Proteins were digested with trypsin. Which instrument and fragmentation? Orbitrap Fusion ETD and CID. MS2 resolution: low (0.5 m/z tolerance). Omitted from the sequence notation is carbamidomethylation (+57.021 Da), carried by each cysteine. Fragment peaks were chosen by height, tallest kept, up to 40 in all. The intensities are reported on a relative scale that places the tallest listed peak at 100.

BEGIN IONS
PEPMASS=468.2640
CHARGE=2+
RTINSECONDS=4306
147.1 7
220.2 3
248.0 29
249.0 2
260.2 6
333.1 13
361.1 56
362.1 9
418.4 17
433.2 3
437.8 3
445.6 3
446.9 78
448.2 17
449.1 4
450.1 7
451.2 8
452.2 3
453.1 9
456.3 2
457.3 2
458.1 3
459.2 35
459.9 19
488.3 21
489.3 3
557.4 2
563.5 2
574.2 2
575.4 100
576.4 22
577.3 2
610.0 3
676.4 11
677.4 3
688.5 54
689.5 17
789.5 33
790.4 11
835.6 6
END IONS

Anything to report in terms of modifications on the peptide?
Yes. Modification entry: carbamylation on the N-terminus.

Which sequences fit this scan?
{"[Carbamyl]-GFLSDLLK": "probable, 90%"}

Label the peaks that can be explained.
147.1 y1, 220.2 a2, 248.0 b2, 260.2 y2, 333.1 a3, 361.1 b3, 362.1 b3 13C, 418.4 y7^2, 448.2 b4, 449.1 b4 13C, 459.2 prec-H2O^2, 488.3 y4, 489.3 y4 13C, 557.4 y5-H2O, 575.4 y5, 576.4 y5 13C, 676.4 b6, 677.4 b6 13C, 688.5 y6, 689.5 y6 13C, 789.5 b7, 790.4 b7 13C, 835.6 y7

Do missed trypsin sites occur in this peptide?
No missed sites.

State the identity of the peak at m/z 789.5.
m/z 789.5 is assigned as b7, that is, the first 7 residues (GFLSDLL), charge 1+.

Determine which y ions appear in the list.
y1, y2, y4, y5, y6 and y7.

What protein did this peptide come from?
Calretinin (Calb2, Q08331), residues 134 to 141.